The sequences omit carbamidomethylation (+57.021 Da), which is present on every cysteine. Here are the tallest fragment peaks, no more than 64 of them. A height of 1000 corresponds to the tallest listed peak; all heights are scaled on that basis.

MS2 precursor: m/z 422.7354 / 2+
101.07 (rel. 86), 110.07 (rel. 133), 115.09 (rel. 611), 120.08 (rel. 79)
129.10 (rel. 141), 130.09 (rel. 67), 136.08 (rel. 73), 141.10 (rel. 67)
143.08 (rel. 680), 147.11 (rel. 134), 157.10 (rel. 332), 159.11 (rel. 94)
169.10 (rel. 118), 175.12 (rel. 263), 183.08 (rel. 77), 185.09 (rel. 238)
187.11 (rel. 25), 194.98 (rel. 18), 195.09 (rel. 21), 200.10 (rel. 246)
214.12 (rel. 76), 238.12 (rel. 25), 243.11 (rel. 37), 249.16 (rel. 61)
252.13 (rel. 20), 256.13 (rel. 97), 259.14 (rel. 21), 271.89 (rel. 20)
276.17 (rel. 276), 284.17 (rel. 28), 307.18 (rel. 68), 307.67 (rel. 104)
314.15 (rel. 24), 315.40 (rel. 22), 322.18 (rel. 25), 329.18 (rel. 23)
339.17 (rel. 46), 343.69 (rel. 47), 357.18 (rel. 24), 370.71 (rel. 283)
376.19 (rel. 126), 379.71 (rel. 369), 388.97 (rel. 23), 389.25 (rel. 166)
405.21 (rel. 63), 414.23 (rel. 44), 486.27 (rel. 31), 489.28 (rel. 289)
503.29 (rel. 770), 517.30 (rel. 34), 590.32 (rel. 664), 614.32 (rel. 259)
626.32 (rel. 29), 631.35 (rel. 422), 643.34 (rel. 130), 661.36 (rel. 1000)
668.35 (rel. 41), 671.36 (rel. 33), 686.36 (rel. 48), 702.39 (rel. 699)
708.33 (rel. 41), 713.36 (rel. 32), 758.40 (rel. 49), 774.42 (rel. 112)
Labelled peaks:
ion	m/z
y4	503.29
y6	702.39
b2	143.08
a2	115.09
y5	631.35
y2	276.17
y1	175.12
y5-17	614.32
AQ internal	200.10
y3	389.25
immonium Q	101.07
b3	214.12
y5-18^2	307.18
prec-17^2	414.23
QN internal	243.11
y4-17	486.27
AQN internal	314.15
NLT internal	329.18
y2-17	259.14
Best hit: AAAQNLTR - 99%
Mods: none; Calculated monoisotopic mass: 843.4563 Da; Backbone bonds with an ion: 6 of 7; Observed mass: 843.456 Da; Residues whose order the peaks leave open: none

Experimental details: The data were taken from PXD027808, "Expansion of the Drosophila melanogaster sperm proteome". Taxon: Drosophila melanogaster. Recorded for this sample: strain: w1118; material: sperm from seminal vesicles; time: 7 days old; medium: cornmeal medium. Proteins were cut into peptides with trypsin. The data come from Q Exactive.